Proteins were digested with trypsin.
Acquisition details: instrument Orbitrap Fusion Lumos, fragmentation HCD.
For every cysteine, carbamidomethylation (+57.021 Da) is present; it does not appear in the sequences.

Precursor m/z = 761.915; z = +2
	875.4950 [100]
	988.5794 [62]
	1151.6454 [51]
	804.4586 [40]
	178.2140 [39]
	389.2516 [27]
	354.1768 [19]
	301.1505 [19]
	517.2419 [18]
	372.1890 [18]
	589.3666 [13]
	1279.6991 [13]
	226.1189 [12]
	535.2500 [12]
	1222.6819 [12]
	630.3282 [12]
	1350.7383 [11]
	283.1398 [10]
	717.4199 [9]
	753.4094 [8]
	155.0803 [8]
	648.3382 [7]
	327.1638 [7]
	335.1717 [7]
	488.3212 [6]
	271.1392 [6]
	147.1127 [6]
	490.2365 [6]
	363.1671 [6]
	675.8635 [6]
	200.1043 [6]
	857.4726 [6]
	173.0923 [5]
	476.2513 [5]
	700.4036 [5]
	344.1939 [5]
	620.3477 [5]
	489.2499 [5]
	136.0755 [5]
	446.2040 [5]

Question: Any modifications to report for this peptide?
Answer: Yes. Modification entry: a diglycine remnant of ubiquitin on K13.

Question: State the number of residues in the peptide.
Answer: Length: 14 residues.

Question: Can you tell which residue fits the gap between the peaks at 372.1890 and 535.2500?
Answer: Delta = 163.0610; match: tyrosine (Y) (residue mass 163.0633).

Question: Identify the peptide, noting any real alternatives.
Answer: ATAGAYIASQTVK(+114.04)K
Confidence: confident, 99%

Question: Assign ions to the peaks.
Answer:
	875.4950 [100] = y7
	988.5794 [62] = y8
	1151.6454 [51] = y9
	804.4586 [40] = y6
	178.2140 [39] = ?
	389.2516 [27] = y2
	354.1768 [19] = b5-H2O
	301.1505 [19] = b4
	517.2419 [18] = b6-H2O
	372.1890 [18] = b5
	589.3666 [13] = y4
	1279.6991 [13] = y11
	226.1189 [12] = b3-H2O
	535.2500 [12] = b6
	1222.6819 [12] = y10
	630.3282 [12] = b7-H2O
	1350.7383 [11] = y12
	283.1398 [10] = b4-H2O
	717.4199 [9] = y5
	753.4094 [8] = precursor-NH3(2+)
	155.0803 [8] = b2-H2O
	648.3382 [7] = b7
	327.1638 [7] = ?
	335.1717 [7] = ?
	488.3212 [6] = y3
	271.1392 [6] = ?
	147.1127 [6] = y1
	490.2365 [6] = ?
	363.1671 [6] = int. AGAY
	675.8635 [6] = ?
	200.1043 [6] = int. AGA
	857.4726 [6] = ?
	173.0923 [5] = b2
	476.2513 [5] = ?
	700.4036 [5] = y5-NH3
	344.1939 [5] = a5
	620.3477 [5] = ?
	489.2499 [5] = ?
	136.0755 [5] = Y immonium
	446.2040 [5] = ?